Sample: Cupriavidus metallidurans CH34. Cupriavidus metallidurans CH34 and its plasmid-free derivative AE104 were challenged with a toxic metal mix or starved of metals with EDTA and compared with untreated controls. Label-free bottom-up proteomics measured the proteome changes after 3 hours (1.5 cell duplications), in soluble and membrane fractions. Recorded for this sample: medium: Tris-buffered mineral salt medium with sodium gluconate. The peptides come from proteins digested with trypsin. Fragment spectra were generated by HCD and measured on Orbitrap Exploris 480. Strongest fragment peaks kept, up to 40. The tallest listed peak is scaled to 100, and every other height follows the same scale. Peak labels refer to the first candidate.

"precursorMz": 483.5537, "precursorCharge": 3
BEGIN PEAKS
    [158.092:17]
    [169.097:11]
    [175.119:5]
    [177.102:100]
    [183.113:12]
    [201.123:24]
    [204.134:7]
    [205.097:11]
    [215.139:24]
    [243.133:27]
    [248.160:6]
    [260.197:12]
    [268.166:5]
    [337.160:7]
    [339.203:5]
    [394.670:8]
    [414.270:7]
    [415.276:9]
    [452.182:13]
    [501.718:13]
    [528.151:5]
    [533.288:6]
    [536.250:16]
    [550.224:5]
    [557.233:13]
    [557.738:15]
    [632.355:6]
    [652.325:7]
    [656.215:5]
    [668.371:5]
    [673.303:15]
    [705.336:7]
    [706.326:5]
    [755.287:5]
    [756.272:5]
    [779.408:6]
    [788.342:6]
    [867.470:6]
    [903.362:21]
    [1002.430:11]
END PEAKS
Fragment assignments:
248.160 y2 +TK
536.250 y4 +C(+57.02)Q
673.303 y5 +H
337.160 y5++
788.342 y6 +D
394.670 y6++
903.362 y7 +D
452.182 y7++
1002.430 y8 +V
501.718 y8++
205.097 b2 +GF
557.233 y9-H2O++
177.102 a2
215.139 int IE-CO
243.133 int IE
528.151 int DDHC(+57.02)
557.738 y9-H2O++ M+1
Putative IDs: {"GFIEVDDHC(+57.02)QTK": "99%"}
Formula: C61H93N17O22S
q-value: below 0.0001
Precursor neutral mass: 1447.639 Da
Residues whose order the peaks leave open: G1-F2, I3-E4, C9-Q10, T11-K12